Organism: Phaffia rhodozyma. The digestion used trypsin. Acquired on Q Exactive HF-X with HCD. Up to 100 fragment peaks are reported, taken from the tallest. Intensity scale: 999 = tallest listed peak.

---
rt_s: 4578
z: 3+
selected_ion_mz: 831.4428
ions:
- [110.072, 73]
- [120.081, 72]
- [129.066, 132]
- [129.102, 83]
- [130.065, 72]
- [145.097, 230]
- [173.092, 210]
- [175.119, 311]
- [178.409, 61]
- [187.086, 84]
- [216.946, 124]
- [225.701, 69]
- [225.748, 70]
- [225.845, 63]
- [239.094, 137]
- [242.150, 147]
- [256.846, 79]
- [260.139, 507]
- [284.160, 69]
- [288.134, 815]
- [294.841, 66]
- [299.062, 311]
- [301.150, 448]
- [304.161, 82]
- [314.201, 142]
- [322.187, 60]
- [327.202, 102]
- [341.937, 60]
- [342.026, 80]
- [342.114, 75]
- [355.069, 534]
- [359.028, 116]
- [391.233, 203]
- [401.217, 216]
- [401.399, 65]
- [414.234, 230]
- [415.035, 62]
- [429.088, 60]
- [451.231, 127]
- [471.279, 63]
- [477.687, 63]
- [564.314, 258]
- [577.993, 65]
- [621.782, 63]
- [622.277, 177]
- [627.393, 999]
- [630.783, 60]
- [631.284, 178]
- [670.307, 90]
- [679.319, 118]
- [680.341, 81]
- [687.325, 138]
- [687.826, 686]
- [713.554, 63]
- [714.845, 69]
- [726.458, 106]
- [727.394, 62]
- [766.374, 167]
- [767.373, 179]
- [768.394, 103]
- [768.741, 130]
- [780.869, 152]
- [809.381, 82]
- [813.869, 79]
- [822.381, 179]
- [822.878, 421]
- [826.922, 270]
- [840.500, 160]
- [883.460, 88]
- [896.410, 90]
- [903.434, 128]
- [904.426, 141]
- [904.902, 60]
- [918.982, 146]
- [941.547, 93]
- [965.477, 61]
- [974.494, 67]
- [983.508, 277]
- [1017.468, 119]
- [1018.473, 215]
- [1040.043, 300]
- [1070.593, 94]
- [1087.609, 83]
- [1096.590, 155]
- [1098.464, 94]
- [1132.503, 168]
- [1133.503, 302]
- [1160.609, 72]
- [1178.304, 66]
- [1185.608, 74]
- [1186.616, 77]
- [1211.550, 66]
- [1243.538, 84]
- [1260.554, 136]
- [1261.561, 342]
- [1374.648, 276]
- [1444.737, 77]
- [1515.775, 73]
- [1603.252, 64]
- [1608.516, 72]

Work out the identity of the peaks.
y1 = 175.119 | y5 = 627.393 | y5^2 = 314.201 | y6 = 726.458 | y7 = 840.500 | y8 = 941.547 | y8^2 = 471.279 | y9 = 1070.593 | y10 = 1185.608 | y13 = 1444.737 | y14 = 1515.775 | y16^2 = 883.460 | y17^2 = 918.982 | y18^2 = 983.508 | y19^2 = 1040.043 | y20^2 = 1096.590 | y21^2 = 1160.609 | b2 = 173.092 | b3 = 301.150 | b4 = 414.234 | b7 = 727.394 | y18-H2O^2 = 974.494 | b15-H2O^2 = 767.373 | a2 = 145.097 | internal ALH = 322.187 | immonium H = 110.072 | y10 M+1 = 1186.616

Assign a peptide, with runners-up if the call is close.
{"TAQLLEALHASTADETNVPINKR": "99%"}
Likely also present: TWLQDNHSDLFER [z=2] - b2 = 288.134 | y2 = 304.161 | b3 = 401.217 | y3 = 451.231 | y4 = 564.314 | y6 = 766.374 | y7 = 903.434 | y8 = 1017.468 | y9 = 1132.503 | y10 = 1260.554